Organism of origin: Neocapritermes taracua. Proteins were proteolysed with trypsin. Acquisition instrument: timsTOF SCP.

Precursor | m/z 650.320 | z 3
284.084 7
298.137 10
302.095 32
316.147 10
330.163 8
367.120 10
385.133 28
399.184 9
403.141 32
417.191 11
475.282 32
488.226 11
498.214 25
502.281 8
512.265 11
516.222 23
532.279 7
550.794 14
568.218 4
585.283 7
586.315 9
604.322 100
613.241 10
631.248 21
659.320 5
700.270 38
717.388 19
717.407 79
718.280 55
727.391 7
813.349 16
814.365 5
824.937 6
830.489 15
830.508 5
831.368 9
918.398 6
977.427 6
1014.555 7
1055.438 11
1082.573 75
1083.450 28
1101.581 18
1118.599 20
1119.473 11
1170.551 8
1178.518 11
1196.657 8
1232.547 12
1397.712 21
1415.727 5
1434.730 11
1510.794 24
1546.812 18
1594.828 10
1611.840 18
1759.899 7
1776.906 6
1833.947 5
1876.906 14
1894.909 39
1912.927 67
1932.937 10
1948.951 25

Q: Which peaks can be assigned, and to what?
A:
284.084  b3-18
298.137  int(LDS-18)
302.095  b3
316.147  int(LDS)
330.163  int(TLD)
385.133  b4-18
403.141  b4
417.191  int(TLDS)
475.282  y4
488.226  a5
498.214  b5-18
516.222  b5
550.794  y10-18^2
586.315  y5-18
604.322  y5
613.241  b6-18
631.248  b6
700.270  b7-18
717.407  y6
718.280  b7
813.349  b8-18
830.489  y7
831.368  b8
918.398  b9
1014.555  y9-17
1101.581  y10-17
1118.599  y10
1119.473  b11
1232.547  b12
1415.727  y13-18
1546.812  y14
1759.899  y16-17
1776.906  y16
1833.947  y17
1948.951  precursor

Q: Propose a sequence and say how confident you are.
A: N(deam)GETLDSISSNLLETNLK
Probability: 0.99

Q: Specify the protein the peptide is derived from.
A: Laccase BP76 (A0A0S3AND7), residues 562 to 579.

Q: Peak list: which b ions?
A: b3, b4, b5, b6, b7, b8, b9, b11 and b12.

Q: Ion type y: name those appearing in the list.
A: y4, y5, y6, y7, y10, y14, y16 and y17.

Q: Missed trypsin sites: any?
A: Missed sites: 0.